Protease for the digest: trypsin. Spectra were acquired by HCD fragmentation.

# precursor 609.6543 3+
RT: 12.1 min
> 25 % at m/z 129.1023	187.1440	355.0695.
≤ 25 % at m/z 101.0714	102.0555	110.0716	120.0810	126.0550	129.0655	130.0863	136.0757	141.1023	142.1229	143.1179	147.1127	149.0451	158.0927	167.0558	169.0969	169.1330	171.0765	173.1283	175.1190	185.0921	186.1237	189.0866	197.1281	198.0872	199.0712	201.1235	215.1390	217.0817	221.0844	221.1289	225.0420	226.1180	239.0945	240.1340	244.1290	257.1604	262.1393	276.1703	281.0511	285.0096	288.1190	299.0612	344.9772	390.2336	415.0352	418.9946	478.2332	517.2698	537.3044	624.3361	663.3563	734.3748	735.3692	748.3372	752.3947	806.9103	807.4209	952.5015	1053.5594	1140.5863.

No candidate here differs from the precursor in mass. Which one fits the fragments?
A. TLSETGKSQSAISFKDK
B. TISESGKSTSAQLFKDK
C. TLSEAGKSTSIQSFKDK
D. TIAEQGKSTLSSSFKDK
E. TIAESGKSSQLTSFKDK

Option C. b and y ions matched in the spectrum: 7 for A, 6 for B, 12 for C, 7 for D and 10 for E.

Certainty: 99%
Annotated peaks: {"187.1440": "a_2", "129.1023": "y_1-H2O", "120.0810": "imm(F)", "215.1390": "b_2", "101.0714": "imm(Q)", "262.1393": "y_2", "624.3361": "y_5", "1140.5863": "y_10", "147.1127": "y_1", "130.0863": "y_1-NH3", "752.3947": "y_6", "735.3692": "y_6-NH3", "390.2336": "y_3", "102.0555": "imm(E)", "537.3044": "y_4", "244.1290": "y_2-H2O", "257.1604": "internal-AGK", "1053.5594": "y_9", "806.9103": "y_15^2", "288.1190": "internal-SEA", "734.3748": "y_6-H2O", "952.5015": "y_8", "197.1281": "b_2-H2O", "663.3563": "y_12^2"}